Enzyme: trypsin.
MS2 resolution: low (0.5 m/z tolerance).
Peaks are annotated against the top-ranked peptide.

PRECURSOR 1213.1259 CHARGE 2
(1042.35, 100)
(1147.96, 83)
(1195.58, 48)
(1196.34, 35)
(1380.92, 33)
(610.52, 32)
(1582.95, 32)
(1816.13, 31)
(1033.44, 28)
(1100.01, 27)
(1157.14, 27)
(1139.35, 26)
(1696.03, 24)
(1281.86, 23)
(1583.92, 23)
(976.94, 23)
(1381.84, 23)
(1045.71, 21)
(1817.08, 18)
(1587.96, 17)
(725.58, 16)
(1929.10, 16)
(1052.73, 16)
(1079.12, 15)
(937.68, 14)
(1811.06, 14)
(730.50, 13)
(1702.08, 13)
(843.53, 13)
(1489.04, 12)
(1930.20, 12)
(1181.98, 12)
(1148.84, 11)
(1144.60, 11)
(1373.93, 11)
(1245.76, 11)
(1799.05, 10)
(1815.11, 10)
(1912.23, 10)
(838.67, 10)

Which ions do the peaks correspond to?
y19++ at 1042.35, b21++ at 1147.96, y12 at 1380.92, y5 at 610.52, y14 at 1582.95, b17 at 1816.13, y19-H2O++ at 1033.44, y20++ at 1100.01, y15 at 1696.03, y11 at 1281.86, y14 M+1 at 1583.92, y12 M+1 at 1381.84, b10 at 1045.71, b17 M+1 at 1817.08, b15 at 1587.96, y6 at 725.58, b18 at 1929.10, y9 at 1052.73, y8 at 937.68, y16 at 1811.06, b7 at 730.50, b8 at 843.53, b18 M+1 at 1930.20, b11 at 1144.60, b13 at 1373.93, b12 at 1245.76, b17-NH3 at 1799.05, y7 at 838.67

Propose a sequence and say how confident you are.
#1 NIDGSKDISDVTKDVIDILDHL	secure

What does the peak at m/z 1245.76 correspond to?
m/z 1245.76, ion b12, the first 12 residues (NIDGSKDISDVT), charge 1+.

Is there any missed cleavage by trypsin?
The count is 2, after K6 and K13.